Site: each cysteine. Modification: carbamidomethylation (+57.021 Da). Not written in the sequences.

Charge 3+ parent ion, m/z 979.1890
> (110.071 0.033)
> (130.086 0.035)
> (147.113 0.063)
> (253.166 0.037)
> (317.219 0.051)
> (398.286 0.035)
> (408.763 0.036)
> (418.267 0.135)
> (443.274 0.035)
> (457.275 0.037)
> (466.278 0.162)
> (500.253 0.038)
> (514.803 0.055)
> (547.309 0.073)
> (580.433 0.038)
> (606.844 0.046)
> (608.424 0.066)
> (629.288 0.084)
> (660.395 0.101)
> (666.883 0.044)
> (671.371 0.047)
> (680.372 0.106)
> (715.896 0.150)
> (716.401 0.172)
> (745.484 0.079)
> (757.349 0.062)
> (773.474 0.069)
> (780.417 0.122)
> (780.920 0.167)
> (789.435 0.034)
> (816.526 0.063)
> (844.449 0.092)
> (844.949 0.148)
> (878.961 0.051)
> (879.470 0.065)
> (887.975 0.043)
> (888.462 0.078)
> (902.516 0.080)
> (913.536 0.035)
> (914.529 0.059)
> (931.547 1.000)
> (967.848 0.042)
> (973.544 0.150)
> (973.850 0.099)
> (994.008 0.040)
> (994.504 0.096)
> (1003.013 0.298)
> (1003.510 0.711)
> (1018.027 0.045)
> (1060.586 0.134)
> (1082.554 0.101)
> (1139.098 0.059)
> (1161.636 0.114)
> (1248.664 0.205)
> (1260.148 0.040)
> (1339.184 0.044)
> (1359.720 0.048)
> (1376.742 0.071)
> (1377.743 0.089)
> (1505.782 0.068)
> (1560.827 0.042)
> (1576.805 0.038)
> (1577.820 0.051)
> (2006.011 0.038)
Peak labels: 147.113 is y1, 317.219 is y3, 418.267 is y4, 547.309 is y5, 660.395 is y6, 773.474 is y7, 902.516 is y8, 973.544 is y9, 1060.586 is y10, 1161.636 is y11, 1248.664 is y12, 1376.742 is y13, 1505.782 is y14, 1576.805 is y15, 1003.013 is y19++, 398.286 is b3, 608.424 is b5, 745.484 is b6, 816.526 is b7, 408.763 is b7++, 931.547 is b8, 466.278 is b8++, 514.803 is b9++, 606.844 is b11++, 680.372 is b12++, 715.896 is b13++, 780.417 is b14++, 844.449 is b15++, 887.975 is b16++, 130.086 is y1-NH3, 1359.720 is y13-NH3, 994.008 is y19-H2O++, 994.504 is y19-NH3++, 253.166 is b2-NH3, 913.536 is b8-H2O, 914.529 is b8-NH3, 457.275 is b8-H2O++, 671.371 is b12-H2O++, 878.961 is b16-H2O++, 580.433 is a5, 500.253 is int PPSFA, 629.288 is int PPSFAE, 110.071 is imm(H), 716.401 is b13++ isotope, 780.920 is b14++ isotope, 844.949 is b15++ isotope, 879.470 is b16-H2O++ isotope, 1377.743 is y13 isotope, 1577.820 is y15 isotope
Assignment: LRKPIHADPPSFAEQSTSAEILETGIK
Est. probability: 99%
Molecular formula: C130H211N35O42; Intensity explained: 77%; Backbone bonds with an ion: 21 of 26; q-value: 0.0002; From protein: ATP synthase subunit beta, mitochondrial (ATP2, P00830)

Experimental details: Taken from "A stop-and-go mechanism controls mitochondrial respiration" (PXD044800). This sample is of Saccharomyces cerevisiae origin. Recorded for this sample: material: mitochondria. The peptides result from digestion with trypsin. Recorded on Orbitrap Exploris 480.